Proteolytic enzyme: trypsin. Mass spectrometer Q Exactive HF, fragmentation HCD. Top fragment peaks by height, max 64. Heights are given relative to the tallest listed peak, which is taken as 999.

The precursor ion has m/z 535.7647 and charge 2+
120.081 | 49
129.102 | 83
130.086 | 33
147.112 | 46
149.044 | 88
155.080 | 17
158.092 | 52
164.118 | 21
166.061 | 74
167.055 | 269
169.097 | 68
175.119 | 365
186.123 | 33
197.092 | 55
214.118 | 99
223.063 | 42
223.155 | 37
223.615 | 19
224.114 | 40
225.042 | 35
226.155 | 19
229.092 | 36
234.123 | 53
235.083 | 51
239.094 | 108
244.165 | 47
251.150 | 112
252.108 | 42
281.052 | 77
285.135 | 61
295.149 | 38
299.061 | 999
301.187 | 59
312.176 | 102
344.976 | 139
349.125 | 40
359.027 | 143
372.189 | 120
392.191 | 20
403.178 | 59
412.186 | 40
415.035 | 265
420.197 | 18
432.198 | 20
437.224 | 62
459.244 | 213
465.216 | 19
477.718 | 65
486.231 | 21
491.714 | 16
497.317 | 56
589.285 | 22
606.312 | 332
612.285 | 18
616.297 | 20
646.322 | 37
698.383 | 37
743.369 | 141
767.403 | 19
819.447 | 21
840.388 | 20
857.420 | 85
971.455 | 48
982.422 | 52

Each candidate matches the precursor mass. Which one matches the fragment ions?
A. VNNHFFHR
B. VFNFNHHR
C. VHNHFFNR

Final answer: A, VNNHFFHR. Looking at matched b and y ions, we get 12 for A, 4 for B and 3 for C.

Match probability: 0.99
Peaks accounted for: 120.081 [immonium F], 158.092 [y1-17], 175.119 [y1], 186.123 [a2], 197.092 [b2-17], 214.118 [b2], 295.149 [y2-17], 312.176 [y2], 372.189 [y5(2+)], 432.198 [internal-HFF], 437.224 [a4], 459.244 [y3], 465.216 [b4], 477.718 [y7-17(2+)], 486.231 [y7(2+)], 589.285 [y4-17], 606.312 [y4], 612.285 [b5], 743.369 [y5], 840.388 [y6-17], 857.420 [y6], 971.455 [y7]